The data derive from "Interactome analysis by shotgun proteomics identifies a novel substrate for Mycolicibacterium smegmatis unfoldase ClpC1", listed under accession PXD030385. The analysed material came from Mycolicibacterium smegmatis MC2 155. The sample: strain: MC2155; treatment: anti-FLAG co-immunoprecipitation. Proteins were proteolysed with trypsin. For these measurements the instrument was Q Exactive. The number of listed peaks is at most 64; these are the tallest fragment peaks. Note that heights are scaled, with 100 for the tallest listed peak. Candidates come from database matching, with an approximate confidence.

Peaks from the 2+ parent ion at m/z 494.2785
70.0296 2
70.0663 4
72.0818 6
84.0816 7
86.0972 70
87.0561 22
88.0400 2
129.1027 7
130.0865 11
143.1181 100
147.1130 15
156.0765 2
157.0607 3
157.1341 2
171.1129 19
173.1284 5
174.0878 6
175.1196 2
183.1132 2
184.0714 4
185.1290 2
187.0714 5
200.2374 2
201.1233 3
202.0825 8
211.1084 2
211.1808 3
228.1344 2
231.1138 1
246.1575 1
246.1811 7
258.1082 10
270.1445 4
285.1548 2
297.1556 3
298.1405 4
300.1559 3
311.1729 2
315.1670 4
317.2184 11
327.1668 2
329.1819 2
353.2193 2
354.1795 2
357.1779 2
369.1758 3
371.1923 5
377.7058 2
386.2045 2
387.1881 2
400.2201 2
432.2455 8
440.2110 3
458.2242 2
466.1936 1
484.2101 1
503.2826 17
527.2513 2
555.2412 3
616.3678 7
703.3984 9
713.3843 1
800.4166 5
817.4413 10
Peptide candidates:
1) GLNSLADAVK, probability 0.99
PTMs: none
Molecular formula: C42H74N12O15
Calculated mass: 986.5397 Da
Precursor mass error: +2.8 ppm
Source protein: Chaperonin GroEL 2 (groEL2, A0QQU5)
Location: 18-27
Taxon: Mycolicibacterium smegmatis
Peak annotations: 72.0818 immonium V, 84.0816 immonium K-NH3, 86.0972 immonium L/I, 87.0561 immonium N, 88.0400 immonium D, 129.1027 y1-H2O, 130.0865 y1-NH3, 143.1181 a2, 147.1130 y1, 157.1341 internal LA-CO, 171.1129 b2, 173.1284 internal SL-CO, 174.0878 internal NS-CO, 183.1132 internal SL-H2O, 184.0714 internal NS-H2O, 185.1290 internal LA, 187.0714 internal AD, 201.1233 internal SL, 202.0825 internal NS, 228.1344 internal LN, 246.1811 y2, 258.1082 internal ADA, 285.1548 b3, 297.1556 internal LNS-H2O, 300.1559 internal LAD, 315.1670 internal LNS, 317.2184 y3, 354.1795 b4-H2O, 357.1779 internal ADAV, 371.1923 internal LADA, 386.2045 internal NSLA, 387.1881 internal SLAD, 400.2201 y8-H2O^2+, 432.2455 y4, 503.2826 y5, 616.3678 y6, 703.3984 y7, 800.4166 y8-NH3, 817.4413 y8